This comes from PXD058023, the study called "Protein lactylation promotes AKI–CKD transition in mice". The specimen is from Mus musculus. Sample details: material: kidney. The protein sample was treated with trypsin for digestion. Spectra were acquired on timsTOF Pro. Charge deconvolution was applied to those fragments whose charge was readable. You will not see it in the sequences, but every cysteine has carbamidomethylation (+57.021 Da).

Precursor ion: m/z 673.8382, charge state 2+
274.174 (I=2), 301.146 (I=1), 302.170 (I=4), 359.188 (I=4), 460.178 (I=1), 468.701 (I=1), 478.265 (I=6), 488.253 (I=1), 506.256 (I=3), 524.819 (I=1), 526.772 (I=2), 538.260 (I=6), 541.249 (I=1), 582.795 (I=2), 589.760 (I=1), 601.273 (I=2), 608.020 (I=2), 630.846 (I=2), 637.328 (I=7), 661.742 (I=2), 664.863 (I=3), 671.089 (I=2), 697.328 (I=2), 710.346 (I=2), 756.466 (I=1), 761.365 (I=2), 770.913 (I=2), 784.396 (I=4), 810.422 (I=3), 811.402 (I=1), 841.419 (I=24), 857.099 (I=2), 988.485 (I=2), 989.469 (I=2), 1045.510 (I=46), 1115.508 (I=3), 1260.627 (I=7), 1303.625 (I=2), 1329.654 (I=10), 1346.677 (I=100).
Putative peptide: SK[hydroxyisobutyryl]GFGFVSFER [0.90]
Formula: C63H91N15O18
Theoretical neutral mass: 1345.6667 Da
Error: -3.6 ppm
Matched intensity: 78%
Order not shown by the fragments: S1-K2, S8-R11
Assigned peaks: 538.26 y4 | 637.33 y5 | 784.40 y6 | 841.42 y7 | 988.49 y8 | 1045.51 y9 | 302.17 b2 | 359.19 b3 | 506.26 b4 | 710.35 b6 | 488.25 b4-18 | 274.17 a2 | 478.27 a4 | 1346.68 precursor